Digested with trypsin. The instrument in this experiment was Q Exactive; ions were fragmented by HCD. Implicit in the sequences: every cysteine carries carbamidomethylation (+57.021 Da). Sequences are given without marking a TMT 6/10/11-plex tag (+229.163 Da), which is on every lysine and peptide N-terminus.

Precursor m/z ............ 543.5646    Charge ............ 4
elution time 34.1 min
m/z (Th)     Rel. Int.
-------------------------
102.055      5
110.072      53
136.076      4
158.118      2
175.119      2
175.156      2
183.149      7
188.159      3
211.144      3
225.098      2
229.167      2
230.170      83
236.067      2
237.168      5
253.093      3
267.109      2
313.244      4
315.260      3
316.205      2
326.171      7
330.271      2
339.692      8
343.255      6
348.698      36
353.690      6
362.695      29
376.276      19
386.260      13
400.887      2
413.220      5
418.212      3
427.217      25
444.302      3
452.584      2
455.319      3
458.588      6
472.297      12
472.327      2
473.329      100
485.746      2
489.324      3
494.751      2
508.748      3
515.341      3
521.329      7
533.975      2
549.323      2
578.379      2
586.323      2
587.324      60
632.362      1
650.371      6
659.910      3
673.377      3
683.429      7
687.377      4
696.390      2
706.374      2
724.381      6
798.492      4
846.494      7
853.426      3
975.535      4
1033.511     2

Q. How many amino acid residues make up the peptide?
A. Number of residues: 12.

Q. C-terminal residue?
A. Lysine, written K.

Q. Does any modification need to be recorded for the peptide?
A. No, none to report.

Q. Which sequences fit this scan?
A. LEDHEYKPLDPK
Confidence in the match: confident

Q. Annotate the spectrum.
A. imm(E) at 102.055 | imm(H) at 110.072 | imm(Y) at 136.076 | PL-CO internal at 183.149 | PL internal at 211.144 | DH-CO internal at 225.098 | tag ion at 230.170 | y2++ at 237.168 | DH internal at 253.093 | HE internal at 267.109 | a1 at 315.260 | PLD internal at 326.171 | b1 at 343.255 | b4-H2O++ at 353.690 | b4++ at 362.695 | y1 at 376.276 | b5-H2O++ at 418.212 | b5++ at 427.217 | a2 at 444.302 | y2-H2O at 455.319 | b7+++ at 458.588 | b2 at 472.297 | y2 at 473.329 | b6++ at 508.748 | YK internal at 521.329 | y6++ at 578.379 | b3 at 587.324 | EYK-H2O internal at 632.362 | EYK internal at 650.371 | y7++ at 659.910 | y4-H2O at 683.429 | b7++ at 687.377 | a4 at 696.390 | b4-H2O at 706.374 | b4 at 724.381 | y5 at 798.492 | b5 at 853.426

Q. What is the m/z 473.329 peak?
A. m/z 473.329: y2, the last 2 residues (PK), charge 1+.